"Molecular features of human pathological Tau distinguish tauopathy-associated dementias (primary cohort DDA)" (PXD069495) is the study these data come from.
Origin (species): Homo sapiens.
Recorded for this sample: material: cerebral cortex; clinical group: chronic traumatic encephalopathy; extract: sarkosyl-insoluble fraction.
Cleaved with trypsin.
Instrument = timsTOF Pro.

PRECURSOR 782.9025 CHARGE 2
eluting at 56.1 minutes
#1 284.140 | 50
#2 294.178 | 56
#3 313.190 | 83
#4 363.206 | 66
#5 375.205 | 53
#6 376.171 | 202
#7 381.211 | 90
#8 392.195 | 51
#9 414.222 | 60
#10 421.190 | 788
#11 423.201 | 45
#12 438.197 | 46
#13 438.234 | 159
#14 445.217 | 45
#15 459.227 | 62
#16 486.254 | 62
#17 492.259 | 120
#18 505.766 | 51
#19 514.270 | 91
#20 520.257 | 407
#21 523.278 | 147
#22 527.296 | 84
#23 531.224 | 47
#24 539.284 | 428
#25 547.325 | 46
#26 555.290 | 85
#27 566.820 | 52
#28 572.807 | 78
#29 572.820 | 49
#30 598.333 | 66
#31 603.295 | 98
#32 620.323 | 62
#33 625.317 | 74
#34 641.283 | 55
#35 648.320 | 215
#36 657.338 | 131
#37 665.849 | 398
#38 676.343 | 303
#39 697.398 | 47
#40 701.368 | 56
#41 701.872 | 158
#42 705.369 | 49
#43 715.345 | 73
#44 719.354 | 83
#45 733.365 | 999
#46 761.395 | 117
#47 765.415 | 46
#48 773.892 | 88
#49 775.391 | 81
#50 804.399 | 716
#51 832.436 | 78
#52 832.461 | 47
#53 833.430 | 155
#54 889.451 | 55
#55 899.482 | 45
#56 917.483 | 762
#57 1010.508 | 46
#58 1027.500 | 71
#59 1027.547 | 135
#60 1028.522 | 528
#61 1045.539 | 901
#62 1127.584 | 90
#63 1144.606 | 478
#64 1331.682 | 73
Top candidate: YAWVQLAGHTGSFK, probability 0.99
Modified residues: none | Precursor mass error: +4.5 ppm | Cleavages seen: 12 of 13 | Residues whose order the peaks leave open: F13-K14
Peaks accounted for: 294.18 is y2, 313.19 is int(QLA), 363.21 is y3-H2O, 381.21 is y3, 421.19 is b3, 438.23 is y4, 492.26 is a4, 514.27 is y10-H2O^2+, 520.26 is b4, 523.28 is y10^2+, 527.30 is int(WVQL), 539.28 is y5, 555.29 is b10-H2O^2+, 572.81 is y11^2+, 620.32 is a5, 648.32 is b5, 657.34 is y12-NH3^2+, 665.85 is y12^2+, 676.34 is y6, 701.37 is y13^2+, 715.35 is y7-H2O, 733.37 is y7, 761.40 is b6, 773.89 is parent-H2O^2+, 804.40 is y8, 832.44 is b7, 889.45 is b8, 899.48 is y9-H2O, 917.48 is y9, 1027.55 is y10-H2O, 1028.52 is y10-NH3, 1045.54 is y10, 1127.58 is b10, 1144.61 is y11